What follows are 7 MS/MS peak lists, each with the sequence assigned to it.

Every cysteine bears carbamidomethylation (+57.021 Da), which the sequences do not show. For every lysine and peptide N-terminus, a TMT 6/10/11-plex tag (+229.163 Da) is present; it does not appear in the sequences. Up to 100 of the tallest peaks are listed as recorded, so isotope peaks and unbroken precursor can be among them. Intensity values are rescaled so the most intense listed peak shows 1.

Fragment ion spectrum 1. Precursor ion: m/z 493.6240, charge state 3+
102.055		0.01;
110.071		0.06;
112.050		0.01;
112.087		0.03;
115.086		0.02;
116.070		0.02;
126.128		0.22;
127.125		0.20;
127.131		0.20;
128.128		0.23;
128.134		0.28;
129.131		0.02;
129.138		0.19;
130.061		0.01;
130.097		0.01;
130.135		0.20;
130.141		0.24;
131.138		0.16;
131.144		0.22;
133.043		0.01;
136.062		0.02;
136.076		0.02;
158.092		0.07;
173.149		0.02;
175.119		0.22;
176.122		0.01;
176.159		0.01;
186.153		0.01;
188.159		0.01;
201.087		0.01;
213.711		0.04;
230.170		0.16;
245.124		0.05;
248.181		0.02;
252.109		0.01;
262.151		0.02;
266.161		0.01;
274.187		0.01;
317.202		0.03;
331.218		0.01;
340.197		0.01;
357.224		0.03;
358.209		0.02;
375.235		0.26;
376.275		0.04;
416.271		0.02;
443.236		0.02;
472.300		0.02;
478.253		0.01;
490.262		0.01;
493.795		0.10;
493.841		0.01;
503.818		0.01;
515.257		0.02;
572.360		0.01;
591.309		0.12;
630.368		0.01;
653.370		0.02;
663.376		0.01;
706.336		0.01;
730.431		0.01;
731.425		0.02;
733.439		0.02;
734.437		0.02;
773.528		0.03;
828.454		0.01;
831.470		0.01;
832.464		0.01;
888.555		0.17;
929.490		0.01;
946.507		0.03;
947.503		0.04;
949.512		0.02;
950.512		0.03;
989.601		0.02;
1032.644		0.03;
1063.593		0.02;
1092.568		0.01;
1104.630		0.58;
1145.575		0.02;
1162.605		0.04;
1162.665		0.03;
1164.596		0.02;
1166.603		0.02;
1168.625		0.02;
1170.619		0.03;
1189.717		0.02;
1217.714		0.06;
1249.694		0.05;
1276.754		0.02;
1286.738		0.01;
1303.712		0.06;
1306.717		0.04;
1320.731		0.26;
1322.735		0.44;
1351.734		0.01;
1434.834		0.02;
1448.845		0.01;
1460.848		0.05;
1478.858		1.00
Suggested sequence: SVKDTDLSR
Reliability: 99%
Mass error: -0.3 ppm
Precursor neutral mass: 1477.850 Da
Peak labels: 112.087 -> Imm-R-NH3; 126.128 -> reporter; 127.125 -> reporter; 127.131 -> reporter; 128.128 -> reporter; 128.134 -> reporter; 129.131 -> reporter; 129.138 -> reporter; 130.135 -> reporter; 130.141 -> reporter; 131.138 -> reporter; 131.144 -> reporter; 158.092 -> y1-NH3; 175.119 -> y1; 176.122 -> y1 isotope; 230.170 -> tag ion; 245.124 -> y2-NH3; 262.151 -> y2; 317.202 -> b1; 357.224 -> y3-H2O; 358.209 -> y3-NH3; 375.235 -> y3; 416.271 -> b2; 490.262 -> y4; 572.360 -> int(VKD); 591.309 -> y5; 706.336 -> y6; 773.528 -> b3; 888.555 -> b4; 989.601 -> b5; 1063.593 -> y7; 1104.630 -> b6; 1162.665 -> y8; 1189.717 -> a7; 1217.714 -> b7; 1286.738 -> b8-H2O; 1478.858 -> parent

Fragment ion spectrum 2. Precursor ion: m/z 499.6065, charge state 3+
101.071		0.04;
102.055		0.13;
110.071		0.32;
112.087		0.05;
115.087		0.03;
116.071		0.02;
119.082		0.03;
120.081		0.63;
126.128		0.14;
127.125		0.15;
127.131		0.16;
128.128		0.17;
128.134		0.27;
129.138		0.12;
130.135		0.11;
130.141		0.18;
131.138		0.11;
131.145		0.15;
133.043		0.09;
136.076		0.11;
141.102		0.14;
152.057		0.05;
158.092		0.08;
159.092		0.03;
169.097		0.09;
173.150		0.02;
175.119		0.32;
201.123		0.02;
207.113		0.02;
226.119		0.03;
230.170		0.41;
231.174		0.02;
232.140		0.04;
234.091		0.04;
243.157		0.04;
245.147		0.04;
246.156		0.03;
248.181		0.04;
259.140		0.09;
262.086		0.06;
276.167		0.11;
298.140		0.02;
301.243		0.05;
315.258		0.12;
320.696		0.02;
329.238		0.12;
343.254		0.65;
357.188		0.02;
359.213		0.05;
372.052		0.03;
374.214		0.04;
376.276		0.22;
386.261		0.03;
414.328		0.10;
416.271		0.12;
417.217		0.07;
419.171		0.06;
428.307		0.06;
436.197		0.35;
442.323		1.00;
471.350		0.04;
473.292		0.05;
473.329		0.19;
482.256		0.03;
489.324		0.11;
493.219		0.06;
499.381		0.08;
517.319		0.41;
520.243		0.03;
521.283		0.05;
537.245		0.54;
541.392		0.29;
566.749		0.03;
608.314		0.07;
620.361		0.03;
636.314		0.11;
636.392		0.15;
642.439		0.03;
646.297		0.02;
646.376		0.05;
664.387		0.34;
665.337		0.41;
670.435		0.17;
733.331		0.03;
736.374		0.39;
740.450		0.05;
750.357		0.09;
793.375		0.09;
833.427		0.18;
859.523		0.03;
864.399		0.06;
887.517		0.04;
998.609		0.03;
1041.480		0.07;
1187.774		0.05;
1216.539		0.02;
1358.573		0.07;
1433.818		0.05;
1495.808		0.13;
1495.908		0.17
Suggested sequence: VSTFPAGSFQAR
Reliability: 99%
Mass error: -0.6 ppm
Precursor neutral mass: 1495.798 Da
Peak labels: 101.071 -> Imm-Q; 112.087 -> Imm-R-NH3; 120.081 -> Imm-F; 126.128 -> reporter; 127.125 -> reporter; 127.131 -> reporter; 128.128 -> reporter; 128.134 -> reporter; 129.138 -> reporter; 130.135 -> reporter; 130.141 -> reporter; 131.138 -> reporter; 131.145 -> reporter; 158.092 -> y1-NH3; 175.119 -> y1; 226.119 -> int(PAG); 230.170 -> tag ion; 231.174 -> tag ion isotope; 246.156 -> y2; 301.243 -> a1; 329.238 -> b1; 357.188 -> y3-NH3; 374.214 -> y3; 416.271 -> b2; 417.217 -> y8 2+; 489.324 -> a3; 517.319 -> b3; 521.283 -> y4; 608.314 -> y5; 636.392 -> a4; 646.376 -> b4-H2O; 664.387 -> b4; 665.337 -> y6; 736.374 -> y7; 833.427 -> y8

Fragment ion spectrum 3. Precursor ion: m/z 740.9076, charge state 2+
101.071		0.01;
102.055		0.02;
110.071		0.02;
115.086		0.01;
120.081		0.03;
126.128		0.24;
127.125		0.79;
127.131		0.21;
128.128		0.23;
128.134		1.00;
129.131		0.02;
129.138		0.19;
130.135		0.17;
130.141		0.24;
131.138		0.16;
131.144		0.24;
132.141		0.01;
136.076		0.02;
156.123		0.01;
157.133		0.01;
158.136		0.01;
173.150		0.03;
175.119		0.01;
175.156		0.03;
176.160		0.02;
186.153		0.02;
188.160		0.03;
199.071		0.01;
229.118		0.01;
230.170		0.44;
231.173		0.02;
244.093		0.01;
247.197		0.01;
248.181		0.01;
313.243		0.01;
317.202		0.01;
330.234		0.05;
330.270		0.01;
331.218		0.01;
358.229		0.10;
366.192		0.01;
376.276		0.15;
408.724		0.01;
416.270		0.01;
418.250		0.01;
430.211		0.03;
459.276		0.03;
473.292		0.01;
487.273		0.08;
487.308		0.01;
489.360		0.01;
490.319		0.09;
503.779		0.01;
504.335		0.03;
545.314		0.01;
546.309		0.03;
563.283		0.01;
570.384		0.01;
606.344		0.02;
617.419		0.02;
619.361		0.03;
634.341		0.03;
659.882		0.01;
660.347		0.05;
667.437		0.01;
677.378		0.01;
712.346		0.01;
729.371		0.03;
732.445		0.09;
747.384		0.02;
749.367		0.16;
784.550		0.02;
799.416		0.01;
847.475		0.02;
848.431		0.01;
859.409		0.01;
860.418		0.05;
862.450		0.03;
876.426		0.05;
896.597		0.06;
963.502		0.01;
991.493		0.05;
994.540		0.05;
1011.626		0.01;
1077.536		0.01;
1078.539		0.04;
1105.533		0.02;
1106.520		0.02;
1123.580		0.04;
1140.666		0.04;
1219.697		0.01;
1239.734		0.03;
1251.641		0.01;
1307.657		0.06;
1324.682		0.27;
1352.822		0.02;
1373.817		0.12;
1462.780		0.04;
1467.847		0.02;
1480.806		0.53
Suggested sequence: QEFDLENK
Reliability: 99%
Mass error: +2.1 ppm
Precursor neutral mass: 1479.801 Da
Peak labels: 101.071 -> Imm-Q; 102.055 -> Imm-E; 120.081 -> Imm-F; 126.128 -> reporter; 127.125 -> reporter; 127.131 -> reporter; 128.128 -> reporter; 128.134 -> reporter; 129.131 -> reporter; 129.138 -> reporter; 130.135 -> reporter; 130.141 -> reporter; 131.138 -> reporter; 131.144 -> reporter; 132.141 -> reporter isotope; 230.170 -> tag ion; 231.173 -> tag ion isotope; 330.234 -> a1; 358.229 -> b1; 376.276 -> y1; 459.276 -> a2; 473.292 -> y2-NH3; 487.273 -> b2; 490.319 -> y2; 606.344 -> a3; 619.361 -> y3; 634.341 -> b3; 732.445 -> y4; 749.367 -> b4; 847.475 -> y5; 862.450 -> b5; 963.502 -> a6; 991.493 -> b6; 994.540 -> y6; 1077.536 -> a7; 1105.533 -> b7; 1123.580 -> y7; 1480.806 -> parent

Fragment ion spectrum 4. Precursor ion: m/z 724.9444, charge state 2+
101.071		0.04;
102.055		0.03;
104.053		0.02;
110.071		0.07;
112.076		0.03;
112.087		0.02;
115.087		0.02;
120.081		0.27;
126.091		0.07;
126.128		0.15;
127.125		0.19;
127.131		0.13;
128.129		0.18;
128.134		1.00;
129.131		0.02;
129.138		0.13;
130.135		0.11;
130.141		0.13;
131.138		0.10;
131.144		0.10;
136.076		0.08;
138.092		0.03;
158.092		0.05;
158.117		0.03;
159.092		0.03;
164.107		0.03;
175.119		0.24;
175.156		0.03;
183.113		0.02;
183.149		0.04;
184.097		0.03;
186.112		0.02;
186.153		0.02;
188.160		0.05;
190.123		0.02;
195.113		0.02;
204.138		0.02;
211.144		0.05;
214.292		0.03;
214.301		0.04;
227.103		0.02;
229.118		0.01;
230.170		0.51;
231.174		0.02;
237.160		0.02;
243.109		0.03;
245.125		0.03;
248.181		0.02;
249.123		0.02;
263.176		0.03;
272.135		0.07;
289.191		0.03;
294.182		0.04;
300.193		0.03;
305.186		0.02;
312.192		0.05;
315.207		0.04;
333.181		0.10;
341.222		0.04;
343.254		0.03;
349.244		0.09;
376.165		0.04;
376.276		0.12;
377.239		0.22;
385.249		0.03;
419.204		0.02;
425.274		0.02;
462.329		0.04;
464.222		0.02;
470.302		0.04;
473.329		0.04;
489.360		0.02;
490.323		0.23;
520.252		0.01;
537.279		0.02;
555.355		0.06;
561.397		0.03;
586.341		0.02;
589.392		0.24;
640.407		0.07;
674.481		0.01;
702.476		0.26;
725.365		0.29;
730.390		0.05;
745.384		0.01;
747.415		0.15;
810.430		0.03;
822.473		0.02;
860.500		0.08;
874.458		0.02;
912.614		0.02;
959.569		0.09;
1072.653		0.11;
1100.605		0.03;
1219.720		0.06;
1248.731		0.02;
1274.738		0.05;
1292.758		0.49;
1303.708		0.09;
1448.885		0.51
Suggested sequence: FLVLPLTFNR
Reliability: 99%
Mass error: -0.8 ppm
Precursor neutral mass: 1447.874 Da
Peak labels: 112.087 -> Imm-R-NH3; 120.081 -> Imm-F; 126.128 -> reporter; 127.125 -> reporter; 127.131 -> reporter; 128.129 -> reporter; 128.134 -> reporter; 129.131 -> reporter; 129.138 -> reporter; 130.135 -> reporter; 130.141 -> reporter; 131.138 -> reporter; 131.144 -> reporter; 158.092 -> y1-NH3; 175.119 -> y1; 230.170 -> tag ion; 231.174 -> tag ion isotope; 272.135 -> y2-NH3; 294.182 -> int(PLT-H2O); 312.192 -> int(PLT); 349.244 -> a1; 377.239 -> b1; 419.204 -> y3-NH3; 425.274 -> int(LPLT); 462.329 -> a2; 490.323 -> b2; 520.252 -> y4-NH3; 537.279 -> y4; 561.397 -> a3; 589.392 -> b3; 674.481 -> a4; 702.476 -> b4; 730.390 -> y6-NH3; 747.415 -> y6; 860.500 -> y7; 912.614 -> b6; 959.569 -> y8; 1072.653 -> y9; 1448.885 -> parent

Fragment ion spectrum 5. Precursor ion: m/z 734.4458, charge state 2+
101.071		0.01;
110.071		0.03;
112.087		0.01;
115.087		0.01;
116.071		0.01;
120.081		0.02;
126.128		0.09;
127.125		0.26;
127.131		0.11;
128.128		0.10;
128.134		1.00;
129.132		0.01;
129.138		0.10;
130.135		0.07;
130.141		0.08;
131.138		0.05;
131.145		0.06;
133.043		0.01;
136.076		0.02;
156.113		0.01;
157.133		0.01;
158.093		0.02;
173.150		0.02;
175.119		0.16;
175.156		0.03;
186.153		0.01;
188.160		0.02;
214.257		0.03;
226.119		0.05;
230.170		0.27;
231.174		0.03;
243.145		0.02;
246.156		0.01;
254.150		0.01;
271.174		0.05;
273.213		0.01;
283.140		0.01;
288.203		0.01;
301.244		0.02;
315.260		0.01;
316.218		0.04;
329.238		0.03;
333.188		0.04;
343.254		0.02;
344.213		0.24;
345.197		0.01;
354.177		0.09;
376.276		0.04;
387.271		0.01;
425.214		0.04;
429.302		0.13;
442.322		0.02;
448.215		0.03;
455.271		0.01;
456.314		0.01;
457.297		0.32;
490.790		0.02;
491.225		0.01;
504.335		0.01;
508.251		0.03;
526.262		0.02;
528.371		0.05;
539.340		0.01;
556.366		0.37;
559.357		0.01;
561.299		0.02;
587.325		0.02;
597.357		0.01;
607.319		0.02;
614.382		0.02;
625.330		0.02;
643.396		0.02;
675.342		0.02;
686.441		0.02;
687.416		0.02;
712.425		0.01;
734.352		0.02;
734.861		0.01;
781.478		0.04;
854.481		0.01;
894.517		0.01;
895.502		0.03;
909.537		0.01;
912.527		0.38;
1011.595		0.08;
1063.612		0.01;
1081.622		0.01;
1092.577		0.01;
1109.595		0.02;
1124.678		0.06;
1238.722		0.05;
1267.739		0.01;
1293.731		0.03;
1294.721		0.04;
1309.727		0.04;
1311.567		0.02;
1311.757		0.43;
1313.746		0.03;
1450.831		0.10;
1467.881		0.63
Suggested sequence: NLVPQQATVIR
Reliability: 99%
Mass error: -0.1 ppm
Precursor neutral mass: 1466.877 Da
Peak labels: 101.071 -> Imm-Q; 112.087 -> Imm-R-NH3; 126.128 -> reporter; 127.125 -> reporter; 127.131 -> reporter; 128.128 -> reporter; 128.134 -> reporter; 129.132 -> reporter; 129.138 -> reporter; 130.135 -> reporter; 130.141 -> reporter; 131.138 -> reporter; 131.145 -> reporter; 158.093 -> y1-NH3; 175.119 -> y1; 226.119 -> int(PQ); 230.170 -> tag ion; 231.174 -> tag ion isotope; 271.174 -> y2-NH3; 288.203 -> y2; 316.218 -> a1; 344.213 -> b1; 354.177 -> int(PQQ); 387.271 -> y3; 425.214 -> int(PQQA); 429.302 -> a2; 457.297 -> b2; 526.262 -> int(PQQAT); 528.371 -> a3; 539.340 -> b3-NH3; 556.366 -> b3; 559.357 -> y5; 625.330 -> int(PQQATV); 687.416 -> y6; 781.478 -> b5; 894.517 -> y8-H2O; 895.502 -> y8-NH3; 909.537 -> b6; 912.527 -> y8; 1011.595 -> y9; 1063.612 -> b8-H2O; 1081.622 -> b8; 1124.678 -> y10; 1467.881 -> parent

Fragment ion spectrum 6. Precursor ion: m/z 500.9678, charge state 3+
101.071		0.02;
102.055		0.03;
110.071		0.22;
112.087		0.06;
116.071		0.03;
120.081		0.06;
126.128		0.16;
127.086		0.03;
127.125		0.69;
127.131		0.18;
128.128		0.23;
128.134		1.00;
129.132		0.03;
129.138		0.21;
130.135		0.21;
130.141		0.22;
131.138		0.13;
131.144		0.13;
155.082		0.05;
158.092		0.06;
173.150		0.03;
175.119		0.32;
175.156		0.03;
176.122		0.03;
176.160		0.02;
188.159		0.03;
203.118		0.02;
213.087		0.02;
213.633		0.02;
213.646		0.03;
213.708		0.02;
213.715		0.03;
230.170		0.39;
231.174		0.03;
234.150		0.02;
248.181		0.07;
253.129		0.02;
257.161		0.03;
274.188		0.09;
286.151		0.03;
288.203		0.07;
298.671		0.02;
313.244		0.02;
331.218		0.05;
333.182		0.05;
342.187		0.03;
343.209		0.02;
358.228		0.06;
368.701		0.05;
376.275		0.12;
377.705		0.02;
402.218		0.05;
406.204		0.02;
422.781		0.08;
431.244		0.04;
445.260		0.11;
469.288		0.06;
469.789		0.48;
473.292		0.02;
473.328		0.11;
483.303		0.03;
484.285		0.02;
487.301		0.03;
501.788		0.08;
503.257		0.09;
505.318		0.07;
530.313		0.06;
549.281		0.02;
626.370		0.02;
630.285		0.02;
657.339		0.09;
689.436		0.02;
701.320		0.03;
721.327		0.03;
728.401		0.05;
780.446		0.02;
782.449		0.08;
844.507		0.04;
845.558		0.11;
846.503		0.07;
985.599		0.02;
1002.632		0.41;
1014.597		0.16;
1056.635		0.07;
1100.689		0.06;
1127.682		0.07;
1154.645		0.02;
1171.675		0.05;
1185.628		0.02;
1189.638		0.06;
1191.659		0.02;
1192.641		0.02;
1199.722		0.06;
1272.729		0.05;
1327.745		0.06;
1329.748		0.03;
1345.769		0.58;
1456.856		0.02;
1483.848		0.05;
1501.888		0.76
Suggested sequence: TNPDKIAQR
Reliability: 99%
Mass error: -0.7 ppm
Precursor neutral mass: 1499.882 Da
Peak labels: 101.071 -> Imm-Q; 112.087 -> Imm-R-NH3; 126.128 -> reporter; 127.125 -> reporter; 127.131 -> reporter; 128.128 -> reporter; 128.134 -> reporter; 129.132 -> reporter; 129.138 -> reporter; 130.135 -> reporter; 130.141 -> reporter; 131.138 -> reporter; 131.144 -> reporter; 158.092 -> y1-NH3; 175.119 -> y1; 176.122 -> y1 isotope; 230.170 -> tag ion; 231.174 -> tag ion isotope; 286.151 -> y2-NH3; 331.218 -> b1; 422.781 -> y5 2+; 445.260 -> b2; 469.288 -> y4-H2O; 487.301 -> y4; 657.339 -> b4; 1014.597 -> b5; 1056.635 -> y7; 1127.682 -> b6

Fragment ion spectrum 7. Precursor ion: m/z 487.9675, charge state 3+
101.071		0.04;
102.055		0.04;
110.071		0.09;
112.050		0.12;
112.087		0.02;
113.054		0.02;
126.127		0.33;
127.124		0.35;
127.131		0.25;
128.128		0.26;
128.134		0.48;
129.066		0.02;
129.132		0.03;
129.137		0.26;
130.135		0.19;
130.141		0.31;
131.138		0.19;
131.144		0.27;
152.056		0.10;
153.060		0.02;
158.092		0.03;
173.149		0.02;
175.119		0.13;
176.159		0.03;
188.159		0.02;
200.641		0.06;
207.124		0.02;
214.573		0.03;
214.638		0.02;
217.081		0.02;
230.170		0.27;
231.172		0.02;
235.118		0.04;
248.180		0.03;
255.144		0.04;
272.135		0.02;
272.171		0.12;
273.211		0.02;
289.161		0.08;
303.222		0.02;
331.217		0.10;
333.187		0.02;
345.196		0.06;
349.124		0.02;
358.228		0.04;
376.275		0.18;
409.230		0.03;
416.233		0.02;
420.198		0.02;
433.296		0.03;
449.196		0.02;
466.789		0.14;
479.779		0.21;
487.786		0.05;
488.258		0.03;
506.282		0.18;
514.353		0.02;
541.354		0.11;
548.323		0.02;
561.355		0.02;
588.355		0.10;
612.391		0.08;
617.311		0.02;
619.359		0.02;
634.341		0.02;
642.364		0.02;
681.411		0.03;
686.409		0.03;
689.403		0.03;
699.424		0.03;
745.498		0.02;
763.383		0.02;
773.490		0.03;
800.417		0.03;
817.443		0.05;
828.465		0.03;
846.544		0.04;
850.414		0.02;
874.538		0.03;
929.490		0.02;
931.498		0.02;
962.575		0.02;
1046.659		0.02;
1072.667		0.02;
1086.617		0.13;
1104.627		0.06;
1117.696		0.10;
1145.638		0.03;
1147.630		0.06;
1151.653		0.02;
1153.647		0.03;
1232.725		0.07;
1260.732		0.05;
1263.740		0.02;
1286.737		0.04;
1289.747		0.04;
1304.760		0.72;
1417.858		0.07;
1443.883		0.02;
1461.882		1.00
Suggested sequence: DAKTPDK
Reliability: 90%
Mass error: -0.0 ppm
Precursor neutral mass: 1460.881 Da
Peak labels: 126.127 -> reporter; 127.124 -> reporter; 127.131 -> reporter; 128.128 -> reporter; 128.134 -> reporter; 129.132 -> reporter; 129.137 -> reporter; 130.135 -> reporter; 130.141 -> reporter; 131.138 -> reporter; 131.144 -> reporter; 230.170 -> tag ion; 231.172 -> tag ion isotope; 345.196 -> b1; 376.275 -> y1; 416.233 -> b2; 588.355 -> y3; 689.403 -> y4; 745.498 -> a3; 773.490 -> b3; 846.544 -> a4; 874.538 -> b4; 1046.659 -> y5; 1086.617 -> b6; 1117.696 -> y6; 1461.882 -> parent

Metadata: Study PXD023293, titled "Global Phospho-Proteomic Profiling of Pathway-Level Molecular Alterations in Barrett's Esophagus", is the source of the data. Material from Homo sapiens was analysed. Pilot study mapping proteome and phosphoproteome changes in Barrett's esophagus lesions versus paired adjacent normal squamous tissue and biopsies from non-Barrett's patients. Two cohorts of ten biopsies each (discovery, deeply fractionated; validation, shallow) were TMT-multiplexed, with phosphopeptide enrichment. Proteins were subjected to digestion with trypsin. Data acquired on Q Exactive HF-X. Peaks come from MaxQuant's processed lists, in which most multiply charged fragments are given as 1+.